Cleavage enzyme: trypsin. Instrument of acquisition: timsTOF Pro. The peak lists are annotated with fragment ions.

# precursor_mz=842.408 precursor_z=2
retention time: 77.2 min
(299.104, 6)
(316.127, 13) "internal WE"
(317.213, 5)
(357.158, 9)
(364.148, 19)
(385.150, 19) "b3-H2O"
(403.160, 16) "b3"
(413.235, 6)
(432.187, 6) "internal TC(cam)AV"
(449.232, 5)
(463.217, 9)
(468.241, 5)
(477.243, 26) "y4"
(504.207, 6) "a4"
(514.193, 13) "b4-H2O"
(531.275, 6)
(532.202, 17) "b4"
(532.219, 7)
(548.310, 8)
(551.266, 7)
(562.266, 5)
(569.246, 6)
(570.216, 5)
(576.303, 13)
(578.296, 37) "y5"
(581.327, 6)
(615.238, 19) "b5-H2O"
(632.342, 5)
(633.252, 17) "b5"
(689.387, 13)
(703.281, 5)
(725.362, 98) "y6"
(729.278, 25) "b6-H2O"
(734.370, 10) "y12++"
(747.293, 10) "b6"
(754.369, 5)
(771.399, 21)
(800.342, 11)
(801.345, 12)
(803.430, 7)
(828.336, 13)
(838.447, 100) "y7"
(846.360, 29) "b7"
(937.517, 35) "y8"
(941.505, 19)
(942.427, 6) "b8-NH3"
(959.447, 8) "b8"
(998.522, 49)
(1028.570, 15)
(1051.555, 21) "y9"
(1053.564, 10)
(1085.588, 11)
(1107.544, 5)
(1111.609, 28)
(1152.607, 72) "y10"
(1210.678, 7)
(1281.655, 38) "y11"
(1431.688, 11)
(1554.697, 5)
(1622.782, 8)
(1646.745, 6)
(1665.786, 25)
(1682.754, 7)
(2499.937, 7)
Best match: DTWETNVLFTC(cam)AVK
Match confidence: near certain
Mods: carbamidomethylation on C11 | Chemical formula: C75H114N18O24S | Calculated monoisotopic mass: 1682.7974 Da | Backbone bonds with an ion: 9 of 13 | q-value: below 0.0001 | From protein: Immunglobulin tau-5 heavy chain constant region (D3WHV5) | Neutral mass: 1682.801 Da | Order not shown by the fragments: D1-T2, C11-K14